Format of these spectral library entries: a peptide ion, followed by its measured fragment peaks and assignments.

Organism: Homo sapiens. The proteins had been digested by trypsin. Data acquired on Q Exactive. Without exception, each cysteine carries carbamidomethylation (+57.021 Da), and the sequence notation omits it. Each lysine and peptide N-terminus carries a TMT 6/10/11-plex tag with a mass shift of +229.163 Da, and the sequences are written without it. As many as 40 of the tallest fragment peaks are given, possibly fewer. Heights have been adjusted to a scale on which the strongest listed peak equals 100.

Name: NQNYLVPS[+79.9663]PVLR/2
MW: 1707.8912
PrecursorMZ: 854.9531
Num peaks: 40
110.071 39
136.075 12 imm. Y
158.092 9 y1-NH3
159.091 9
167.081 20
169.133 8
175.118 28 y1
176.159 11
188.159 15
195.076 15
197.128 9
230.170 100 tag ion
271.176 14 y2-NH3
294.143 15
317.201 10
344.213 13 b1
376.275 36
424.713 11
430.285 13
447.311 22
472.272 12 b2
473.328 9
484.322 24 y4
513.322 10
531.333 30
561.355 20
583.303 13
586.312 23 b3
650.397 29 y6-H3PO4
687.384 11
689.416 11
717.411 16
721.381 15 a4
749.376 33 b4
805.962 11 precursor-H3PO4++
834.465 9 a5
862.461 38 b5
898.479 9
961.526 16 b6
1453.796 15
Conf.: 0.99

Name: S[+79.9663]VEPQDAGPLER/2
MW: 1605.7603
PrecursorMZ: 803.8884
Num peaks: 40
110.071 11
112.087 11 imm. R-NH3
115.086 11
158.092 13 y1-NH3
172.096 8
175.118 66 y1
175.156 20
176.159 41
183.149 9
188.159 20
226.118 15 int(PQ)
230.169 78 tag ion
272.170 20
299.190 31
317.201 13
341.144 17 int(PQD)
370.263 9
376.274 20
397.168 8 b1
398.258 21 b2-H3PO4
416.270 8
447.312 8
497.268 10 y4-NH3
499.307 9
502.788 16
527.302 20 b3-H3PO4
545.312 25
571.316 10 y5
625.278 11 b3
642.354 100 y6
754.896 14 precursor-H3PO4++
763.901 29
867.435 13 b6-H3PO4
885.446 17 y8
982.492 47 y9
995.495 8 b8-H3PO4
1111.530 9 y10
1333.632 15
1351.659 13
1369.673 9
Conf.: 0.99

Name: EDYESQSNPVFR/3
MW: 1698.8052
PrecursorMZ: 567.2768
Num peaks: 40
110.071 9
116.070 8
120.081 22 imm. F
136.075 50 imm. Y
158.092 16 y1-NH3
159.091 17
169.133 19 int(PV-CO)
175.119 43 y1
179.048 18
181.060 9
188.159 10
197.128 13 int(PV)
230.170 60 tag ion
305.160 14 y2-NH3
322.187 8 y2
331.217 10 a1
359.212 27 b1
376.275 54
447.312 11
463.306 29
474.238 100 b2
478.224 10
501.281 11 y4-NH3
505.316 10
507.318 8
518.308 32 y4
590.298 8
604.386 9
609.307 17 a3
618.291 19
637.300 34 b3
641.343 14
664.308 17
689.330 9
719.382 13 y6
738.348 13 a4
758.350 10
766.342 26 b4
777.364 8
831.411 10
Conf.: 0.99

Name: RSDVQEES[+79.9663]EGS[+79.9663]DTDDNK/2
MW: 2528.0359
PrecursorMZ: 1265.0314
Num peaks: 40
112.086 8 imm. R-NH3
175.119 17
175.156 10
176.160 11
188.159 17
230.170 100 tag ion
272.171 6
344.249 23
369.244 4
376.275 23 y1
386.271 13 b1
432.227 5
473.297 8
490.318 57 y2
516.346 10
570.313 7
571.303 14 b3-NH3
588.330 39 b3
605.344 17 y3
670.374 4 b4-NH3
687.398 5 b4
717.371 6
720.371 5 y4
763.402 5
815.455 4 b5
821.419 14 y5
916.504 6 a6
936.443 4 y6
944.501 6 b6
1045.550 4 a7
1062.482 5 y8-H3PO4
1073.547 6 b7
1143.560 5
1144.546 5
1158.542 5
1167.034 6
1167.549 27
1176.558 9
1389.595 4
2175.931 4
Conf.: 0.99

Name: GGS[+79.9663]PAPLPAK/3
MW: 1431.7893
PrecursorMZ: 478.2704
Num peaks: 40
141.102 9 int(PA-CO)
169.097 3 int(PA)
176.159 3
183.149 47 int(PL-CO)
188.159 3
211.144 6 int(PL)
230.170 28 tag ion
241.649 20
255.647 3
272.686 14 y3++
277.168 2
287.191 7 b1
316.217 5 a2
344.212 13 b2
362.222 4
376.275 56 y1
385.239 7
387.238 3
412.231 4
413.234 100 b3-H3PO4
431.244 11
446.309 2
447.312 57 y2
457.294 3
466.297 24
482.291 7
510.286 25 b4-H3PO4
511.210 12 b3
535.317 3
543.361 2
544.364 87 y3
553.328 28
571.339 16
581.323 28 b5-H3PO4
599.334 14
651.305 22 a5
657.448 4 y4
679.300 25 b5
754.500 6 y5
763.464 3
Conf.: 0.99

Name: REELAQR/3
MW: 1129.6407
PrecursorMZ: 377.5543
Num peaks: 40
110.071 23
112.087 31 imm. R-NH3
115.086 19
116.070 26
158.092 27 y1-NH3
172.628 8
175.119 100 y1
176.159 9
183.076 10
193.639 11 b1++
200.103 14 int(AQ)
227.102 11
230.170 40 tag ion
244.163 19
247.197 12
248.181 10
269.123 11
286.150 16 y2-NH3
303.177 17 y2
308.684 32
314.193 10
322.681 48 b3++
330.233 9
341.250 12
344.249 9
358.228 32
365.226 12
369.244 25
374.214 58 y3
379.225 10 b4++
400.744 14
427.279 10
470.293 16
487.270 18
487.298 24 y4
498.284 36 b2-NH3
599.337 14
627.326 32 b3-NH3
644.357 9 b3
745.382 13 y6
Conf.: 0.99